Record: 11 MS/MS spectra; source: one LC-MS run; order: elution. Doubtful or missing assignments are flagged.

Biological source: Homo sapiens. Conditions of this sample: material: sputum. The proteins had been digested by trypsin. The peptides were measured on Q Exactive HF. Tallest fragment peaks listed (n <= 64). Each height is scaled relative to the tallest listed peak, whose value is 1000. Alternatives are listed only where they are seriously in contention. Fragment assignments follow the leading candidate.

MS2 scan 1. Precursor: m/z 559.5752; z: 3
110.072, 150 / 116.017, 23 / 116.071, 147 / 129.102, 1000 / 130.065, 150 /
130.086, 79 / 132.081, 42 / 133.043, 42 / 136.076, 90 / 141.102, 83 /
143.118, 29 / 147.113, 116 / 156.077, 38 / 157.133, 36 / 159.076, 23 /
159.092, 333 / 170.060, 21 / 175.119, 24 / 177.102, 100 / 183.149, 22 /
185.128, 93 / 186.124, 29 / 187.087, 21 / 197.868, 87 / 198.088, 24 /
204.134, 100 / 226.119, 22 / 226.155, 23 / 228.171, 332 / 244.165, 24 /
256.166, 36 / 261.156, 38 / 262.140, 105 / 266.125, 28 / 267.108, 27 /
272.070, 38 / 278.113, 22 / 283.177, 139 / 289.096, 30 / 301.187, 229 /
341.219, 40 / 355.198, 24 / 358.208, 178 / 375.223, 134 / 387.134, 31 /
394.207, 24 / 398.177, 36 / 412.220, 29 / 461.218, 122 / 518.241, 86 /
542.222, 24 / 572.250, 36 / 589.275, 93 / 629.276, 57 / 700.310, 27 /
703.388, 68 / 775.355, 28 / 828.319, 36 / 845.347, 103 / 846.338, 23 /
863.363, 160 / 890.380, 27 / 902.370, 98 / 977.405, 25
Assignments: 147.113 (y1 +K) | 204.134 (y2 +G) | 301.187 (y3 +P) | 461.218 (y4 +C[Carbamidomethyl]) | 589.275 (y5 +Q) | 775.355 (y6 +W) | 890.380 (y7 +D) | 226.155 (b2 +KP) | 412.220 (b3 +E[Carbamidomethyl]) | 572.250 (b4 +C[Carbamidomethyl]) | 700.310 (b5 +Q) | 902.370 (b7 +SD) | 129.102 (y1-H2O) | 130.086 (y1-NH3) | 186.124 (y2-H2O) | 283.177 (y3-H2O) | 394.207 (b3-H2O) | 278.113 (b4-NH3^2) | 133.043 (imm C(cam)) | 159.092 (imm W)
Assignment: KPE[Carbamidomethyl]C[Carbamidomethyl]QSDWQC[Carbamidomethyl]PGK (prob. 55%); or [Carbamidomethyl]-KPEC[Carbamidomethyl]QSDWQC[Carbamidomethyl]PGK (prob. 15%); or anything else (prob. 30%)
Same sequence; the site is what is uncertain.

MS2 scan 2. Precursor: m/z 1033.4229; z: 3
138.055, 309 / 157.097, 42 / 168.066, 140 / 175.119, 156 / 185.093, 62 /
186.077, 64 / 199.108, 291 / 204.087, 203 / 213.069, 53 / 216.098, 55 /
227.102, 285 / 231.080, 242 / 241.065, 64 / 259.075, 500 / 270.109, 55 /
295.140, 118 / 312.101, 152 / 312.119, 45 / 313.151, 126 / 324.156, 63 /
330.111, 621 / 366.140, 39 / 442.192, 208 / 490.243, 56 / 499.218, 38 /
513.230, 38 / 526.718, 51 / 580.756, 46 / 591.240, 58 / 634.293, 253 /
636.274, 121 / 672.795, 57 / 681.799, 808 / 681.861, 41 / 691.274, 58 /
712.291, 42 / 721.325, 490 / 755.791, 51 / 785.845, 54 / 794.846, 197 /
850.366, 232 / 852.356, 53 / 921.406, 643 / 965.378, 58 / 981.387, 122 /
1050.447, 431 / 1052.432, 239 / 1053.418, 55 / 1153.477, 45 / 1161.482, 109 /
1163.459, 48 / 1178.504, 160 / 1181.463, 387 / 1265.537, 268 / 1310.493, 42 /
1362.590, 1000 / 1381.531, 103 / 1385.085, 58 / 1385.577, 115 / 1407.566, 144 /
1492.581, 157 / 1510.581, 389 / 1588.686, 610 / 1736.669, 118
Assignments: none made
Assignment: no peptide assigned

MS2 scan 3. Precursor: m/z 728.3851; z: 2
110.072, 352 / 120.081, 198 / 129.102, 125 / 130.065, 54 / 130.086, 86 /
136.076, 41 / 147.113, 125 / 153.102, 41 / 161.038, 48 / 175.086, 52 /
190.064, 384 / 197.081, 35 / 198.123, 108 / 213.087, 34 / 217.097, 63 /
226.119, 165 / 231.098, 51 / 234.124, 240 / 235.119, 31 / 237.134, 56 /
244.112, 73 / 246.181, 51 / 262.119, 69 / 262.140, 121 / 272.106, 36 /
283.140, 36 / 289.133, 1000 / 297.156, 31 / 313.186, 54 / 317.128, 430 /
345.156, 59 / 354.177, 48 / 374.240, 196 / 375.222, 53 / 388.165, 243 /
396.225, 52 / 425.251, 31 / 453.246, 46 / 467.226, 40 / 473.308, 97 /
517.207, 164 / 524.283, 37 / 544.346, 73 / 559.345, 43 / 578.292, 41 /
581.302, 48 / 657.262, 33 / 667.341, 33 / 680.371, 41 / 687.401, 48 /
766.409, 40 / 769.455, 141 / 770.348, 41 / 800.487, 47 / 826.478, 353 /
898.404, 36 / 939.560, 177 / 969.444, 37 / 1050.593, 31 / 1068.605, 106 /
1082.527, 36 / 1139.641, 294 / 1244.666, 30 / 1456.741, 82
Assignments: 147.113 (y1 +K) | 246.181 (y2 +V) | 374.240 (y4 +GA) | 473.308 (y5 +V) | 544.346 (y6 +A) | 769.455 (y8 +PQ) | 826.478 (y9 +G) | 939.560 (y10 +L) | 1068.605 (y11 +E) | 1139.641 (y12 +A) | 317.128 (b2 +[Carbamidomethyl]-C[Carbamidomethyl]V) | 388.165 (b3 +A) | 517.207 (b4 +E) | 1082.527 (b10) | 129.102 (y1-H2O) | 130.086 (y1-NH3) | 1050.593 (y11-H2O) | 190.064 (a1) | 289.133 (a2) | 198.123 (PQ-CO internal) | 226.119 (PQ internal) | 283.140 (GPQ internal) | 297.156 (PQA internal) | 354.177 (GPQA internal) | 396.225 (LGPQ internal) | 453.246 (PQAVG internal) | 524.283 (PQAVGA internal)
Assignment: [Carbamidomethyl]-C[Carbamidomethyl]VAELGPQAVGAVK (prob. 60%); or anything else (prob. 40%)

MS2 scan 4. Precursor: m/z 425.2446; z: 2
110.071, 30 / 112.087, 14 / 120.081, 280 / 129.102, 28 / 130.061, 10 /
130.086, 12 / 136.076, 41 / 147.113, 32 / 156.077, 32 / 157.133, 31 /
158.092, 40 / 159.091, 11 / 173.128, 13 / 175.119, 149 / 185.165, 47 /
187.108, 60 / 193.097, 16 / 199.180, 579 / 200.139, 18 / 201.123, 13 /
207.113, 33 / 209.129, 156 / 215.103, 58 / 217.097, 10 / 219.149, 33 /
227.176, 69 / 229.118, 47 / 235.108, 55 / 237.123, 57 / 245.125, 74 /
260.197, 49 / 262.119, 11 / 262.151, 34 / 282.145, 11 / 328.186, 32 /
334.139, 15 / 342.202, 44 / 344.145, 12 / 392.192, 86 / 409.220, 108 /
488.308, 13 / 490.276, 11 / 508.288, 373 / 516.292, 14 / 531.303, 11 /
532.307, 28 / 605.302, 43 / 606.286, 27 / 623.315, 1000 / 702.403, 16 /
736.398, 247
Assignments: 175.119 (y1 +R) | 262.151 (y2 +S) | 409.220 (y3 +F) | 508.288 (y4 +V) | 623.315 (y5 +D) | 736.398 (y6 +I) | 227.176 (b2 +II) | 342.202 (b3 +D) | 158.092 (y1-NH3) | 245.125 (y2-NH3) | 392.192 (y3-NH3) | 490.276 (y4-H2O) | 605.302 (y5-H2O) | 606.286 (y5-NH3) | 199.180 (a2) | 187.108 (DV-CO internal) | 201.123 (ID-CO internal) | 207.113 (FS-CO internal) | 215.103 (DV internal) | 217.097 (FS-H2O internal) | 229.118 (ID internal) | 235.108 (FS internal) | 328.186 (IDV internal) | 112.087 (imm R-NH3) | 120.081 (imm F)
Assignment: IIDVFSR (prob. 99%)
Formula: C39H64N10O11
Error: -1.1 ppm
Protein: Protein S100-P (S100P, P25815)
Cleavage: one end was not made by the enzyme

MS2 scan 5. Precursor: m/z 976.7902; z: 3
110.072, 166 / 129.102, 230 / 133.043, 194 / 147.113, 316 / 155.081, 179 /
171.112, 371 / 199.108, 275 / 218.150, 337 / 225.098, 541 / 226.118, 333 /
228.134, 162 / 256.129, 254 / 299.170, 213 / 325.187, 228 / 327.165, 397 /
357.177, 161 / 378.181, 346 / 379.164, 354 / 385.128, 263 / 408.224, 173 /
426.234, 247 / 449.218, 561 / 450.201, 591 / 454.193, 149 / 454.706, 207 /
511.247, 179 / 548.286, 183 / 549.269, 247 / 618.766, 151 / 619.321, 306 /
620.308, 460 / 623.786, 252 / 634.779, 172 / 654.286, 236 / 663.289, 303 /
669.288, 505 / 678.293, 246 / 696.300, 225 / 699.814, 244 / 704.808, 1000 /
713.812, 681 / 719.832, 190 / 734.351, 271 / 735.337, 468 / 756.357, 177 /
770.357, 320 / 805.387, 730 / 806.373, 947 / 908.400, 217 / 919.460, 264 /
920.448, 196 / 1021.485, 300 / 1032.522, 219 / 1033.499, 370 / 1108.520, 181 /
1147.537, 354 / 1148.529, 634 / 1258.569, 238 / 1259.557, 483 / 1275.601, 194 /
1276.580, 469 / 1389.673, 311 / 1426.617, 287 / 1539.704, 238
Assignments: 147.113 (y1 +K) | 218.150 (y2 +A) | 378.181 (y3 +C[Carbamidomethyl]) | 449.218 (y4 +A) | 548.286 (y5 +V) | 619.321 (y6 +A) | 734.351 (y7 +D) | 805.387 (y8 +A) | 1033.499 (y10 +N[Deamidated]I) | 1148.529 (y11 +D) | 1276.580 (y12 +Q) | 1389.673 (y13 +L) | 199.108 (b2 +TP) | 256.129 (b3 +G) | 327.165 (b4 +A) | 426.234 (b5 +V) | 908.400 (b9) | 454.706 (b9^2) | 1021.485 (b10 +L) | 511.247 (b10^2) | 1108.520 (b11 +S) | 634.779 (b12^2 +C[Carbamidomethyl]) | 678.293 (b13^2 +S) | 1426.617 (b14 +A) | 713.812 (b14^2) | 1539.704 (b15 +L) | 770.357 (b15^2) | 129.102 (y1-H2O) | 1258.569 (y12-H2O) | 1259.557 (y12-NH3) | 408.224 (b5-H2O) | 669.288 (b13-H2O^2) | 704.808 (b14-H2O^2) | 171.112 (a2) | 228.134 (a3) | 299.170 (a4) | 155.081 (PG internal) | 226.118 (PGA internal) | 325.187 (PGAV internal) | 357.177 (LQD internal) | 110.072 (imm H) | 133.043 (imm C(cam))
Assignment: TPGAVNAC[Carbamidomethyl]HLSC[Carbamidomethyl]SALLQDN[Deamidated]IADAVAC[Carbamidomethyl]AK (prob. 30%); or anything else (prob. 70%)

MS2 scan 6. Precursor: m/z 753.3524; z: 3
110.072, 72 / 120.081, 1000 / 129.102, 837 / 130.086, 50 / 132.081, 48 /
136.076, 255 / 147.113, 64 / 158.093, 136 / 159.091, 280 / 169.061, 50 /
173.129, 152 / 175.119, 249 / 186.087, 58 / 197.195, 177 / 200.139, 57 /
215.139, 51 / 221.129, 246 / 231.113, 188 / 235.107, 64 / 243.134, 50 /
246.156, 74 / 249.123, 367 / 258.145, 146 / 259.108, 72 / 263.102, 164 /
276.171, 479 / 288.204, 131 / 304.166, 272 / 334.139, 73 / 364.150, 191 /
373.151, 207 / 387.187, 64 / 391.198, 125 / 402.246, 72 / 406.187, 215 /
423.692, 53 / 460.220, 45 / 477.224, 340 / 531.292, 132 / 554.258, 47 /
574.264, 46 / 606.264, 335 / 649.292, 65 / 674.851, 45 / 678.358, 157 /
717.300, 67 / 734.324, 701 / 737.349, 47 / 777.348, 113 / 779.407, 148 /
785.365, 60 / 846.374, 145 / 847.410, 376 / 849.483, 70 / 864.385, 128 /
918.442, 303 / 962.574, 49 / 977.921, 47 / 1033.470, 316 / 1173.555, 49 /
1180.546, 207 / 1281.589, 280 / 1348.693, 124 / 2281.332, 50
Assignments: 175.119 (y1 +R) | 246.156 (y2 +A) | 406.187 (y3 +C[Carbamidomethyl]) | 477.224 (y4 +A) | 606.264 (y5 +E) | 734.324 (y6 +Q) | 847.410 (y7 +I) | 918.442 (y8 +A) | 1033.470 (y9 +D) | 1180.546 (y10 +F) | 1281.589 (y11 +T) | 304.166 (b2 +[Carbamidomethyl]-VF) | 391.198 (b3 +S) | 649.292 (b6 +SNG) | 777.348 (b7 +Q) | 864.385 (b8 +S) | 158.093 (y1-NH3) | 717.300 (y6-NH3) | 460.220 (b4-H2O) | 574.264 (b5-H2O) | 846.374 (b8-H2O) | 129.102 (a1) | 276.171 (a2) | 186.087 (GQ internal) | 215.139 (IT internal) | 221.129 (TF-CO internal) | 231.113 (TF-H2O internal) | 235.107 (FS internal) | 249.123 (TF internal) | 263.102 (FD internal) | 334.139 (FDA internal) | 364.150 (TFD internal) | 120.081 (imm F)
Assignment: [Carbamidomethyl]-VFSSNGQSITFDAIQEAC[Carbamidomethyl]AR (prob. 70%); or anything else (prob. 30%)

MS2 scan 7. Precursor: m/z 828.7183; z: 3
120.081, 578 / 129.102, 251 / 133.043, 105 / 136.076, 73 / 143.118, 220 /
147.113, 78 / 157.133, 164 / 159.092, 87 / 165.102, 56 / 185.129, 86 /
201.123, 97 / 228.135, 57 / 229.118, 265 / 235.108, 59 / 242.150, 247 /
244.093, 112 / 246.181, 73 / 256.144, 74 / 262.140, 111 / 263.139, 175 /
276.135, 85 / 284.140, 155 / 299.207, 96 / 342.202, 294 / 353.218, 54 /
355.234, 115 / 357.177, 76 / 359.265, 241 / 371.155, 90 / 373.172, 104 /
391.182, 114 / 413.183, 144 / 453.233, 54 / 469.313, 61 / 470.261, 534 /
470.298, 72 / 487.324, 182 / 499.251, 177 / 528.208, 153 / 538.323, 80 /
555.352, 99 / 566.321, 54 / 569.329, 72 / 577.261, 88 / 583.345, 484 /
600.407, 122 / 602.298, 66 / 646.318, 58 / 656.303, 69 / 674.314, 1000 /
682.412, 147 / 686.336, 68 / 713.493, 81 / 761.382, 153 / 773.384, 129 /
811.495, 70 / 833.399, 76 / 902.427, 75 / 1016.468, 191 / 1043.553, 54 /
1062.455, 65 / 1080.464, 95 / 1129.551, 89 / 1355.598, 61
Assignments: 147.113 (y1 +K) | 262.140 (y2 +D) | 391.182 (y3 +E) | 577.261 (y4 +W) | 674.314 (y5 +P) | 773.384 (y6 +V) | 902.427 (y7 +E) | 1016.468 (y8 +N) | 1129.551 (y9 +I) | 299.207 (b2 +[Carbamidomethyl]-LK) | 686.336 (b5 +EEE) | 833.399 (b6 +F) | 1080.464 (b8 +C[Carbamidomethyl]S) | 1355.598 (b10 +FQ) | 129.102 (y1-H2O) | 373.172 (y3-H2O) | 656.303 (y5-H2O) | 1062.455 (b8-H2O) | 143.118 (a1) | 357.177 (INE internal) | 413.183 (PWE internal) | 528.208 (PWED internal) | 120.081 (imm F) | 133.043 (imm C(cam)) | 159.092 (imm W)
Assignment: [Carbamidomethyl]-LKEEEFC[Carbamidomethyl]SFQINEVPWEDK (prob. 60%); or anything else (prob. 40%)

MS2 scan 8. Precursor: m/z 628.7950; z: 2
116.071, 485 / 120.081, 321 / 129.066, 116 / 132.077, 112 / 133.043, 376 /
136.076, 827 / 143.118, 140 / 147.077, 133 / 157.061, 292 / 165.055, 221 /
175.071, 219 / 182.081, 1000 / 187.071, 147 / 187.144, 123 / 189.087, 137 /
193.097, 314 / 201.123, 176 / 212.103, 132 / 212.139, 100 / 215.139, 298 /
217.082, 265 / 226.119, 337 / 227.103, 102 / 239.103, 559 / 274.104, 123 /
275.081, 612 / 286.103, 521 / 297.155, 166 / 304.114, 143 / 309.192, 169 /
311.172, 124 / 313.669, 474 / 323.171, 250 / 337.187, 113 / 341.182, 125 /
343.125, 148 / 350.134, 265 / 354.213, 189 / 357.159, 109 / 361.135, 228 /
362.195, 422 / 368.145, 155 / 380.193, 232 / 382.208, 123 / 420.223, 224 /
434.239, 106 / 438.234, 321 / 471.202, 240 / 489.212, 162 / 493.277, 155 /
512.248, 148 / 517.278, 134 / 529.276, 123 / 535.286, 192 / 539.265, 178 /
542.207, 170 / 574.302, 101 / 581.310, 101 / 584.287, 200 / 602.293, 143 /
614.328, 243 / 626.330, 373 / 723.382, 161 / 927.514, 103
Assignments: 182.081 (y1 +Y) | 239.103 (y2 +G) | 368.145 (y3 +E) | 542.207 (y5 +SS) | 275.081 (b3 +GGC[Carbamidomethyl]) | 489.212 (b5 +IT) | 602.293 (b6 +L) | 350.134 (y3-H2O) | 471.202 (b5-H2O) | 584.287 (b6-H2O) | 574.302 (a6) | 274.104 (SEG internal) | 286.103 (SSE-H2O internal) | 304.114 (SSE internal) | 361.135 (SSEG internal) | 133.043 (imm C(cam)) | 136.076 (imm Y)
Assignment: GGC[Carbamidomethyl]ITLISSEGY (prob. 99%)
Formula: C53H85N13O20S
Error: -0.0 ppm
Protein: Polymeric immunoglobulin receptor (PIGR, P01833)
Cleavage: one end was not made by the enzyme

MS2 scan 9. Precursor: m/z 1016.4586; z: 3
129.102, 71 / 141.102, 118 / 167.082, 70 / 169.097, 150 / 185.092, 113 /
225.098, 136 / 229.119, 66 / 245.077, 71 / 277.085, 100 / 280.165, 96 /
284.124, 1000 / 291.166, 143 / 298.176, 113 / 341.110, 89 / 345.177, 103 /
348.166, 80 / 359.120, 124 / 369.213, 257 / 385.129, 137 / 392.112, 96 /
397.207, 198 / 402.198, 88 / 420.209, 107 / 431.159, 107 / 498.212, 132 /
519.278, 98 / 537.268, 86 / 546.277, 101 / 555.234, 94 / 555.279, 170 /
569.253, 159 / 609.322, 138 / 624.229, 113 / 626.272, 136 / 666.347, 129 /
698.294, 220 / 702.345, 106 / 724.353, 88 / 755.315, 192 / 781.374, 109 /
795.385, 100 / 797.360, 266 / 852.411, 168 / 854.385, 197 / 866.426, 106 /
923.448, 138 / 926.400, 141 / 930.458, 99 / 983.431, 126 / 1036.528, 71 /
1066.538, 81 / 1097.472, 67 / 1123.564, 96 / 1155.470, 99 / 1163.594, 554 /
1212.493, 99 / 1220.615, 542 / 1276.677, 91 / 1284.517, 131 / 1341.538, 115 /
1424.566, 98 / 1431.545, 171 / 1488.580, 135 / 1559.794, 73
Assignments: 420.209 (y3 +E[Carbamidomethyl]SK) | 519.278 (y4 +V) | 666.347 (y5 +F) | 781.374 (y6 +D) | 852.411 (y7 +A) | 923.448 (y8 +A) | 1036.528 (y9 +L) | 1123.564 (y10 +S) | 1220.615 (y11 +P) | 225.098 (b2 +SH) | 385.129 (b3 +C[Carbamidomethyl]) | 498.212 (b4 +I) | 569.253 (b5 +A) | 698.294 (b6 +E) | 797.360 (b7 +V) | 926.400 (b8 +E) | 1155.470 (b10 +ND) | 1284.517 (b11 +E) | 1431.545 (b12 +M[Oxidation]) | 129.102 (y1-H2O) | 402.198 (y3-H2O) | 280.165 (LPS-H2O internal) | 284.124 (PAD internal) | 298.176 (LPS internal) | 341.110 (END-H2O internal) | 359.120 (END internal) | 369.213 (PSLA internal) | 392.112 (DEM[Oxidation] internal) | 397.207 (PADL internal) | 431.159 (M[Oxidation]PAD internal) | 555.279 (PSLAAD internal)
Assignment: SHC[Carbamidomethyl]IAEVENDEM[Oxidation]PADLPSLAADFVE[Carbamidomethyl]SK (prob. 35%); or SHC[Carbamidomethyl]IAEVENDEM[Oxidation]PADLPSLAADFVESK[Carbamidomethyl] (prob. 10%); or anything else (prob. 55%)
Same sequence; the site is what is uncertain.

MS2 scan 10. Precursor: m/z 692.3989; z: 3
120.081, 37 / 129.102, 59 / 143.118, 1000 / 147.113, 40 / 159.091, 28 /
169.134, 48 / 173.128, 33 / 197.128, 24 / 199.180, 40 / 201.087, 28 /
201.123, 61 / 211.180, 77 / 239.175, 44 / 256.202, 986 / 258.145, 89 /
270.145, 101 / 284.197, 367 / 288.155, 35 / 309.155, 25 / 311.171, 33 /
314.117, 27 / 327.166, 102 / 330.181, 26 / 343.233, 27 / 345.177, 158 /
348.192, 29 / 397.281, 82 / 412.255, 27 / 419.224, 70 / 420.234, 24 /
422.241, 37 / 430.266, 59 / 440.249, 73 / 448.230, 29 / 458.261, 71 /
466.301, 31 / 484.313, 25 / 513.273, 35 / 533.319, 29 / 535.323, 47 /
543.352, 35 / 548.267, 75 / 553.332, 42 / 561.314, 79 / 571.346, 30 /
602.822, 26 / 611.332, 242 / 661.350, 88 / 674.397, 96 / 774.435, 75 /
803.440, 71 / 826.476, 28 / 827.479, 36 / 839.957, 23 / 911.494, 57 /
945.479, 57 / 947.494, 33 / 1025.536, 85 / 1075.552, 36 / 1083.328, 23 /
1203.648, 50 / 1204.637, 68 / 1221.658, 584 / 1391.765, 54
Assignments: 147.113 (y1 +K) | 419.224 (y4 +GSQ) | 548.267 (y5 +E) | 661.350 (y6 +I) | 774.435 (y7 +L) | 911.494 (y8 +H) | 1025.536 (y9 +N) | 513.273 (y9^2) | 1221.658 (y11 +PV) | 611.332 (y11^2) | 1391.765 (y13 +GI) | 839.957 (y16^2 +SSL) | 284.197 (b2 +[Carbamidomethyl]-LL) | 397.281 (b3 +L) | 484.313 (b4 +S) | 571.346 (b5 +S) | 129.102 (y1-H2O) | 258.145 (y2-NH3) | 345.177 (y3-NH3) | 1203.648 (y11-H2O) | 1204.637 (y11-NH3) | 602.822 (y11-NH3^2) | 466.301 (b4-H2O) | 553.332 (b5-H2O) | 143.118 (a1) | 256.202 (a2) | 543.352 (a5) | 169.134 (PV-CO internal) | 173.128 (LS-CO internal) | 197.128 (PV internal) | 201.123 (LS internal) | 270.145 (LSS-H2O internal) | 288.155 (LSS internal) | 311.171 (PVN internal) | 448.230 (PVNH internal) | 561.314 (PVNHL internal) | 674.397 (PVNHLI internal)
Assignment: [Carbamidomethyl]-LLLSSLGIPVNHLIEGSQK (prob. 75%); or anything else (prob. 25%)

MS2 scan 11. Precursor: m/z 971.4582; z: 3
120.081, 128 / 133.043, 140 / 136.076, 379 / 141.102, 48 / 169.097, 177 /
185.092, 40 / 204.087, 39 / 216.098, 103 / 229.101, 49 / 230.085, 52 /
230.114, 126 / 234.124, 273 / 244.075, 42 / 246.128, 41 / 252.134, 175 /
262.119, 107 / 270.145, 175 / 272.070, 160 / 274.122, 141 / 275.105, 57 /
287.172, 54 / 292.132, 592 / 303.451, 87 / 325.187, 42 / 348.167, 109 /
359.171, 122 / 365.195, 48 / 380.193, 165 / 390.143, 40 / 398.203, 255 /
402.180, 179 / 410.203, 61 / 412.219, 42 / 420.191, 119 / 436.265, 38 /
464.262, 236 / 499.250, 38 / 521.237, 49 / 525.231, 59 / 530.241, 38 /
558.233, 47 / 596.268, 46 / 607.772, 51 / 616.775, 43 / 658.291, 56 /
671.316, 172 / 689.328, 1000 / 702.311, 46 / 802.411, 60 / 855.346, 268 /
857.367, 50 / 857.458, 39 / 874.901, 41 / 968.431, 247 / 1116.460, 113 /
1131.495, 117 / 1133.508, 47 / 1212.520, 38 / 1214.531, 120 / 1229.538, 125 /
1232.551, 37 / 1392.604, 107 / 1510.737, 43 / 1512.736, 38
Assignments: 292.132 (y2 +C[Carbamidomethyl]L) | 420.191 (y3 +Q) | 521.237 (y4 +T) | 689.328 (y6 +PA) | 802.411 (y7 +L) | 262.119 (b2 +NF) | 359.171 (b3 +P) | 671.316 (b6 +PSQ) | 1116.460 (b11) | 1229.538 (b12 +L) | 1392.604 (b13 +Y) | 274.122 (y2-H2O) | 402.180 (y3-H2O) | 1212.520 (b12-NH3) | 234.124 (a2) | 141.102 (PA-CO internal) | 169.097 (PA internal) | 185.092 (PS internal) | 216.098 (SQ internal) | 230.114 (TQ internal) | 252.134 (PAT-H2O internal) | 270.145 (PAT internal) | 390.143 (TQC[Carbamidomethyl] internal) | 398.203 (PATQ internal) | 410.203 (PPSQ internal) | 525.231 (PPSQD internal) | 558.233 (PATQC[Carbamidomethyl] internal) | 596.268 (PPSQDA internal) | 120.081 (imm F) | 133.043 (imm C(cam)) | 136.076 (imm Y)
Assignment: NFPPSQDASGDLYTTSSQLTLPATQC[Carbamidomethyl]L (prob. 90%)
Formula: C125H194N32O46S
Error: -0.6 ppm
Protein: Immunoglobulin heavy constant alpha 1 (IGHA1, P01876)
Cleavage: one end was not made by the enzyme